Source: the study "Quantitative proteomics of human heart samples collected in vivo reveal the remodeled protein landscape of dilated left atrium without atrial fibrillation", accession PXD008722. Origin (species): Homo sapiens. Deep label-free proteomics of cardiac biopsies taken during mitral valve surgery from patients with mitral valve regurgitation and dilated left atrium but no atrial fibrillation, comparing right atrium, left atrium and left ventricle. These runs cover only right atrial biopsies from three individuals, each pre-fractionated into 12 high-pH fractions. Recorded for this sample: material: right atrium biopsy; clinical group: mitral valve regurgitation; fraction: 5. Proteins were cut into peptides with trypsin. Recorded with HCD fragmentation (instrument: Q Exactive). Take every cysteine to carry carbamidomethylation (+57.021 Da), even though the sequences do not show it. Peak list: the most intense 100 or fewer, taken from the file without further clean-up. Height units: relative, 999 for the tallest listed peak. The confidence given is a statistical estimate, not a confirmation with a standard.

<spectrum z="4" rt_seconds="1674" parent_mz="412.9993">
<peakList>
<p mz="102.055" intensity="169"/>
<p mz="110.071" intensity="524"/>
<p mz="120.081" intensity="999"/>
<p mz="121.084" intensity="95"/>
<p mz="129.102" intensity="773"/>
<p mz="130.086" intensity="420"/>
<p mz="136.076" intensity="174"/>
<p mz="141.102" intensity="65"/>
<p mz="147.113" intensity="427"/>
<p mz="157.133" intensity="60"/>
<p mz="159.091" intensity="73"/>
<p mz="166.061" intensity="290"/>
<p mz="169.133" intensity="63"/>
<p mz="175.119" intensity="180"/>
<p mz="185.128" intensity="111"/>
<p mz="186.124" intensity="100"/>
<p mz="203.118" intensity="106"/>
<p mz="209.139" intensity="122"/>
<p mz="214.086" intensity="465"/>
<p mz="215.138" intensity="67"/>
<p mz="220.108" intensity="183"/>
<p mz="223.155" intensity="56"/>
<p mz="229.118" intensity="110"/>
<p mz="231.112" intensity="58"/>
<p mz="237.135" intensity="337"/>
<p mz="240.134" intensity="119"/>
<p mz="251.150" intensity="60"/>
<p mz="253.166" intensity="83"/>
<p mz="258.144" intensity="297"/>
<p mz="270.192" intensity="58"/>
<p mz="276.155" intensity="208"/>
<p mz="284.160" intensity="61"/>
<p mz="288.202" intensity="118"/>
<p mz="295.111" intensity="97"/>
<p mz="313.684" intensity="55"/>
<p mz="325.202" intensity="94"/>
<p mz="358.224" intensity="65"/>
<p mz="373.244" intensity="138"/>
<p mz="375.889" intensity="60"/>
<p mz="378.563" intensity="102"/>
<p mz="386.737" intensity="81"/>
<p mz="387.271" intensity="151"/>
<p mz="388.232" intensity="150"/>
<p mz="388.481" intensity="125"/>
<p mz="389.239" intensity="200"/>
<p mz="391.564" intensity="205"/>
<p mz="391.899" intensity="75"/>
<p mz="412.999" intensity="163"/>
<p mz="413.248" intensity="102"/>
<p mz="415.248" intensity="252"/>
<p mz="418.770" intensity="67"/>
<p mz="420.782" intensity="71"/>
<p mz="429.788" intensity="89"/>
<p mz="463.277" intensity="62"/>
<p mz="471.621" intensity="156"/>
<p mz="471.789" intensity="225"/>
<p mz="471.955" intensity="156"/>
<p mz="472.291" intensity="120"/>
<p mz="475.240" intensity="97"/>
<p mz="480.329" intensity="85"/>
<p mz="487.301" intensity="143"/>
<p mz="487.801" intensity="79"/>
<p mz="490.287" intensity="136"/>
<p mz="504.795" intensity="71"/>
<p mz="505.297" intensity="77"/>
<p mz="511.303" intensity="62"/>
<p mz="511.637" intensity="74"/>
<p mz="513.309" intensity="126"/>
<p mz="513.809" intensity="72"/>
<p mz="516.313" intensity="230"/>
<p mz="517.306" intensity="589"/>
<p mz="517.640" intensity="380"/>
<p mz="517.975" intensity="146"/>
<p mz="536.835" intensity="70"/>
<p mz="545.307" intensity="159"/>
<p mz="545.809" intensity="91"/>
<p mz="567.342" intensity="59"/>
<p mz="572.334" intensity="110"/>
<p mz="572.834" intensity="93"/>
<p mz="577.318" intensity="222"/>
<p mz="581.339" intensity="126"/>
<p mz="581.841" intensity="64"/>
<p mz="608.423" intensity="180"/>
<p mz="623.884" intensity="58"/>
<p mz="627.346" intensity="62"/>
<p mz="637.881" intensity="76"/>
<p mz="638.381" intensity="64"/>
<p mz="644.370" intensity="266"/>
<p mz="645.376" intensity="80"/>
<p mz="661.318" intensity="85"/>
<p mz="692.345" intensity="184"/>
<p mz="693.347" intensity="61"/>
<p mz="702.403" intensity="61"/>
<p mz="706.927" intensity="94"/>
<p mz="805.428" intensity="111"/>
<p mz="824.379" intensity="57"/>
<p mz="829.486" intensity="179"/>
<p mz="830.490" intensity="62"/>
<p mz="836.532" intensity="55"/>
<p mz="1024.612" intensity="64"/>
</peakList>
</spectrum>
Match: VHLRPLKLDSTLEK
Match confidence: firm, 99%
Modifications: none
Formula: C74H129N21O21
Monoisotopic mass: 1647.9672 Da
Precursor mass error: +0.5 ppm
Matched intensity: 45%
Cleavages seen: 10 of 13
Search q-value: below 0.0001
Protein: Mitochondrial inner membrane m-AAA protease component AFG3L2 (AFG3L2, Q9Y4W6)
Organism: Homo sapiens
Measured neutral mass: 1647.968 Da
Assigned peaks:
- 147.113: y1
- 276.155: y2
- 389.239: y3
- 490.287: y4
- 577.318: y5
- 692.345: y6
- 805.428: y7
- 572.334: y10++
- 706.927: y12++
- 471.621: y12+++
- 517.306: y13+++
- 388.232: y13++++
- 237.135: b2
- 536.835: b9++
- 358.224: b9+++
- 129.102: y1-H2O
- 130.086: y1-NH3
- 258.144: y2-H2O
- 209.139: a2
- 412.999: parent++++
- 480.329: int. LRPL
- 102.055: Imm-E
- 110.071: Imm-H
- 388.481: y13++++ isotope
- 413.248: parent++++ isotope
- 471.955: y12+++ isotope
- 472.291: y12+++ 2nd isotope
- 517.640: y13+++ isotope
- 517.975: y13+++ 2nd isotope
- 572.834: y10++ isotope
- 693.347: y6 isotope